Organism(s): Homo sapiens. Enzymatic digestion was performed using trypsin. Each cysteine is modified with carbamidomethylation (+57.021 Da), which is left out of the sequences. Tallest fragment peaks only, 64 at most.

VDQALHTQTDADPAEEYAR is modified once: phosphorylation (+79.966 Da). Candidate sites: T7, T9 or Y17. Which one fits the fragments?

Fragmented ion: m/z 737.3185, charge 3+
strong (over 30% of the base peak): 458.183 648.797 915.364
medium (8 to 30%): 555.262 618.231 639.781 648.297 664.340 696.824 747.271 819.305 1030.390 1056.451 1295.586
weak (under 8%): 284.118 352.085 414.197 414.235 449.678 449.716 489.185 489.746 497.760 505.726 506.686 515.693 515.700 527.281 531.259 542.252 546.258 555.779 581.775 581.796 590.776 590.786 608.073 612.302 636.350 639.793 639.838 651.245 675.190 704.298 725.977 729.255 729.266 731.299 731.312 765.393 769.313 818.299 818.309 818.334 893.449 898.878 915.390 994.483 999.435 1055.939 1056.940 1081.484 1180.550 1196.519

The peptide is VDQALHTQTDADPAEEY(ph)AR, with the modification on Y17. The observation of y7++ at 458.183, b12++ at 648.297 and y7 at 915.364 is consistent with Y17 and inconsistent with T9. Take y7++ at 458.183, b12++ at 648.297 and y7 at 915.364: this evidence fits Y17 and not T7.

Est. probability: 99%
Ion assignments: 414.197 -> b4; 449.678 -> y7-NH3++; 458.183 -> y7++; 489.185 -> y3; 497.760 -> b9++; 506.686 -> y8-H2O++; 515.700 -> y8++; 527.281 -> b5; 546.258 -> b10-H2O++; 555.262 -> b10++; 581.775 -> b11-H2O++; 590.786 -> b11++; 618.231 -> y4; 636.350 -> a6; 639.781 -> b12-NH3++; 648.297 -> b12++; 648.797 -> b12++ isotope; 664.340 -> b6; 696.824 -> b13++; 704.298 -> y18+++; 729.255 -> y5-H2O; 731.312 -> parent-H2O+++; 747.271 -> y5; 765.393 -> b7; 818.309 -> y6; 893.449 -> b8; 898.878 -> y15++; 915.364 -> y7; 994.483 -> b9; 1030.390 -> y8; 1055.939 -> y18++; 1180.550 -> b11; 1295.586 -> b12